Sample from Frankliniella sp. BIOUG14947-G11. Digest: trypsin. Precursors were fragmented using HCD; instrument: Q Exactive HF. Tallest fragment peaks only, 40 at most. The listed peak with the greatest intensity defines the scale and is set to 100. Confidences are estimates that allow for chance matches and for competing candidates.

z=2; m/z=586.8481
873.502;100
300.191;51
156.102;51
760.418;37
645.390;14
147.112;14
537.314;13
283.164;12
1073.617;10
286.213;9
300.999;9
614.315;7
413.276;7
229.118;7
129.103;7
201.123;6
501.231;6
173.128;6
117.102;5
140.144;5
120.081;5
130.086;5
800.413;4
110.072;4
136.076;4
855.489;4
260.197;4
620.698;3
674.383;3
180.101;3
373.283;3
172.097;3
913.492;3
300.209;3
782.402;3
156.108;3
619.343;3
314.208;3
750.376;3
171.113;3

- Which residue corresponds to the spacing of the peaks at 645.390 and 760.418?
  Here the gap is 115.028, a match for aspartate (D) with its residue mass of 115.027.

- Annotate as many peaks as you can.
    129.103 y1-H2O
  130.086 y1-NH3
  147.112 y1
  201.123 int(LD-CO)
  229.118 int(LD)
  260.197 y2
  283.164 b2-NH3
  286.213 int(K[Lactyl]L-CO)
  300.191 b2
  314.208 int(K[Lactyl]L)
  373.283 y3
  413.276 b3
  537.314 y9++
  645.390 y6
  760.418 y7
  782.402 b7-H2O
  800.413 b7
  855.489 y8-H2O
  873.502 y8
  913.492 b8
  1073.617 y9

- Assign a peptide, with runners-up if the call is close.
  1) VK[Lactyl]LDGSQLIK - probable

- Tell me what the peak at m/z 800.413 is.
  The ion b7 accounts for m/z 800.413: the first 7 residues (VKLDGSQ), charge 1+.

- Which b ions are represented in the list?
  b2, b3, b7 and b8.

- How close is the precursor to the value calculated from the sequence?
  With a calculated m/z of 586.8479, the error comes to +0.3 ppm.

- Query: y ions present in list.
  y1, y2, y3, y6, y7, y8 and y9.